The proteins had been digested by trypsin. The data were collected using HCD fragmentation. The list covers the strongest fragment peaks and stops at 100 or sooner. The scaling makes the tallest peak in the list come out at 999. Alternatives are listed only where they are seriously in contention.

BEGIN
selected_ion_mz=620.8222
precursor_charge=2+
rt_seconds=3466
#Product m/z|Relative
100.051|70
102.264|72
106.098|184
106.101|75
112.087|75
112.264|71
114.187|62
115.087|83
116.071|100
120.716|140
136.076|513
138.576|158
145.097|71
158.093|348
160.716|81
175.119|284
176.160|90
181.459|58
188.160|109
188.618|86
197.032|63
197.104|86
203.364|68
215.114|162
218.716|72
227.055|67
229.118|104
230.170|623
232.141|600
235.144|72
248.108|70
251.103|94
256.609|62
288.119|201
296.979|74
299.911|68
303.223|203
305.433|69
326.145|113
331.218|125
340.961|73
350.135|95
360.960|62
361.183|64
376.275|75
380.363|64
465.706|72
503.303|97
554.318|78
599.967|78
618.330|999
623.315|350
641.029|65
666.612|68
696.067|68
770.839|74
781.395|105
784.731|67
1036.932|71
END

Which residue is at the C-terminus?
Arginine, written R.

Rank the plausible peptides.
(+229.16)-TTADYVEGR
Certainty: high
Other candidates: n/a

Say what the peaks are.
- b4, 618.330
- whole tag, 230.170
- y2, 232.141
- immonium Y, 136.076
- y5, 623.315
- y1-NH3, 158.093
- y1, 175.119
- a1, 303.223
- int TAD, 288.119
- y2-NH3, 215.114
- b1, 331.218
- b5, 781.395
- int VE, 229.118
- b3, 503.303
- int ADY, 350.135
- immonium R-NH3, 112.087
- y3, 361.183

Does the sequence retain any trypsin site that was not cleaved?
The peptide contains none.

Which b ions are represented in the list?
b1, b3, b4 and b5.

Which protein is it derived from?
RE02581p (Nrd1, Q5U158), residues 918 to 926.